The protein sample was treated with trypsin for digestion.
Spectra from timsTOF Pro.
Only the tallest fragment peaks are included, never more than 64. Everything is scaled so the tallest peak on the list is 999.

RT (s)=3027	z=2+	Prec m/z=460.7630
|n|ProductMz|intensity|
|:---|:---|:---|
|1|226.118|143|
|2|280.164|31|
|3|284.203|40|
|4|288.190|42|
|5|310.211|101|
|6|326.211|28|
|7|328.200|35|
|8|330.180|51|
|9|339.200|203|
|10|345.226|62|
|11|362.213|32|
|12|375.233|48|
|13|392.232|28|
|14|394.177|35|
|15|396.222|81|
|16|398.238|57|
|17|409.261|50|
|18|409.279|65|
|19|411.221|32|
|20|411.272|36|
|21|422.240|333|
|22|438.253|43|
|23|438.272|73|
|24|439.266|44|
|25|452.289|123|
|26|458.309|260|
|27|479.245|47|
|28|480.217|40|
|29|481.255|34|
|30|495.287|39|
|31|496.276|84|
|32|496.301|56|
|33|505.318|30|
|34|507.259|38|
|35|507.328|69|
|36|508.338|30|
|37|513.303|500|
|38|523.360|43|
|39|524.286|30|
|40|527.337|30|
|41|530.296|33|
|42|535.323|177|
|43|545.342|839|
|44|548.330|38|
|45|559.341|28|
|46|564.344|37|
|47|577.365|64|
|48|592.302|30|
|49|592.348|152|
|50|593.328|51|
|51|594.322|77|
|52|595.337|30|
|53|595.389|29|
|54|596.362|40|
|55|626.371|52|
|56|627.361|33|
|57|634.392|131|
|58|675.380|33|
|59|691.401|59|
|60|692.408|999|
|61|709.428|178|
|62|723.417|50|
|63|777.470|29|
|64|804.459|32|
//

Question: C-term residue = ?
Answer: Arginine [R].

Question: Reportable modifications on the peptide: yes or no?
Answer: The answer is no.

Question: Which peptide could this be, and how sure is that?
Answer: IDFSLLGR (very strong)

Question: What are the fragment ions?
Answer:
ion	m/z
y6	692.408
y5	545.342
y4	458.309
y3	345.226
y3-NH3	328.200
y6-NH3	675.380
y5-H2O	527.337

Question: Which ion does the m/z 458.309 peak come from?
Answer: Identity of m/z 458.309: y4 - the last 4 residues (LLGR), charge 1+.